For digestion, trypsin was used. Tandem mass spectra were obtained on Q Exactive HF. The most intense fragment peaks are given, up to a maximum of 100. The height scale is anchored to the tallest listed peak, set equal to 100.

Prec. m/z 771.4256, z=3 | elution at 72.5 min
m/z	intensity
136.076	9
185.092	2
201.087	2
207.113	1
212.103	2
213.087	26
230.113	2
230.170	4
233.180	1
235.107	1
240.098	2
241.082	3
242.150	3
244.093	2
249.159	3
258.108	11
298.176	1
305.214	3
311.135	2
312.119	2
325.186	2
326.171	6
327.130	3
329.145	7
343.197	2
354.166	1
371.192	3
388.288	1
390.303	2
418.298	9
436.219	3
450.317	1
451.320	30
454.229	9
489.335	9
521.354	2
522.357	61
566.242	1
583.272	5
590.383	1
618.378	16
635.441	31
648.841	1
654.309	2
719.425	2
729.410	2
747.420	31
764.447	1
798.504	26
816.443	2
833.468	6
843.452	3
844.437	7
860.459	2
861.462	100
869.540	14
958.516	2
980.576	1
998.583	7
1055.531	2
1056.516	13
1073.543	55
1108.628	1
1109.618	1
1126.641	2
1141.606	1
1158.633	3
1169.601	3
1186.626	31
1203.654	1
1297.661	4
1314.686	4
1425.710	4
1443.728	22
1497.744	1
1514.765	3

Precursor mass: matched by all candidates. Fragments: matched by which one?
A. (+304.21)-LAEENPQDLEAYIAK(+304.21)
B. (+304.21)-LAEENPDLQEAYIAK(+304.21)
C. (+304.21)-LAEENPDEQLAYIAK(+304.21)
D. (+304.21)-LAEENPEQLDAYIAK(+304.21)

B, sequence (+304.21)-LAEENPDLQEAYIAK(+304.21). Compare the matched b and y ions: 15 for A, 18 for B, 14 for C and 13 for D.

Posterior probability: 99%
Ion assignments:
451.320 → y1
522.357 → y2
635.441 → y3
798.504 → y4
869.540 → y5
998.583 → y6
1126.641 → y7
418.298 → b1
489.335 → b2
618.378 → b3
747.420 → b4
861.462 → b5
958.516 → b6
1073.543 → b7
1186.626 → b8
1314.686 → b9
1443.728 → b10
1514.765 → b11
980.576 → y6-18
1108.628 → y7-18
1109.618 → y7-17
729.410 → b4-18
843.452 → b5-18
844.437 → b5-17
1055.531 → b7-18
1056.516 → b7-17
1169.601 → b8-17
1297.661 → b9-17
1425.710 → b10-18
1497.744 → b11-17
390.303 → a1
590.383 → a3
719.425 → a4
833.468 → a5
1158.633 → a8
185.092 → int. PD-28
201.087 → int. AE
207.113 → int. AY-28
212.103 → int. NP
213.087 → int. PD
230.113 → int. QE-28
235.107 → int. AY
240.098 → int. QE-18
242.150 → int. LQ
244.093 → int. EN
258.108 → int. QE
311.135 → int. QEA-18
326.171 → int. PDL
327.130 → int. NPD
329.145 → int. QEA
371.192 → int. LQE
454.229 → int. PDLQ
583.272 → int. PDLQE
654.309 → int. PDLQEA
136.076 → immonium Y
305.214 → tag ion